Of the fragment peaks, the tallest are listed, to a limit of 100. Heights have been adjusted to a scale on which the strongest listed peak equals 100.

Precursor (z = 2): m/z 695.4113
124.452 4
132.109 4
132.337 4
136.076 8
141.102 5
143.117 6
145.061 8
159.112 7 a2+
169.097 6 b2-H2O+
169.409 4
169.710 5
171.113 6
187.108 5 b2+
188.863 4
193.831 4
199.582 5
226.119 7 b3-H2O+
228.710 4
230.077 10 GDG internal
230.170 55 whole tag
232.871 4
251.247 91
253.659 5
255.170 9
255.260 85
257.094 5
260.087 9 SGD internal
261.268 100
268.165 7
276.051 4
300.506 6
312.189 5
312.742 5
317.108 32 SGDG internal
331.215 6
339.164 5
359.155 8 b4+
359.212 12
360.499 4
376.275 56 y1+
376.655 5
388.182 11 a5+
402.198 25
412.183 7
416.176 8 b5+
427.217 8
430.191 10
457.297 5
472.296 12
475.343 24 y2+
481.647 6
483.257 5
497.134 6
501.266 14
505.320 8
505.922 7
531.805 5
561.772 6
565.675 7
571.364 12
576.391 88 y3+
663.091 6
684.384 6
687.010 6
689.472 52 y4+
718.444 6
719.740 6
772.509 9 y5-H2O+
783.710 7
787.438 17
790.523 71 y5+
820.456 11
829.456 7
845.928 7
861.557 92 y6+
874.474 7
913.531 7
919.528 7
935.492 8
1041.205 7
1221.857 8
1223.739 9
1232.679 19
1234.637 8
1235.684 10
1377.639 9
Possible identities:
* VSGDGIATITVK(+229.16) - almost certain
Elemental formula: C58[13C]4H109N14[15N]O20
Precursor mass error: +0.2 ppm
Intensity explained: 42%
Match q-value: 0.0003
Protein match: SCO-spondin (MGAL_10B040589, A0A8B6DPQ0)
Location: 2171-2182
Taxon: Mytilus galloprovincialis
Precursor neutral mass: 1388.808 Da

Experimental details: In terms of species, the sample is from Mytilus galloprovincialis. Sample conditions: run type: fraction series; material: gills; mixed conditions: control, solvent control (acetone) and TDCPP 10 µg/L at 7 and 28 days; extract: high pH reversed-phase peptide fraction; fraction: fraction 3. Proteins were proteolysed with trypsin. Instrument for these spectra: LTQ Orbitrap Elite.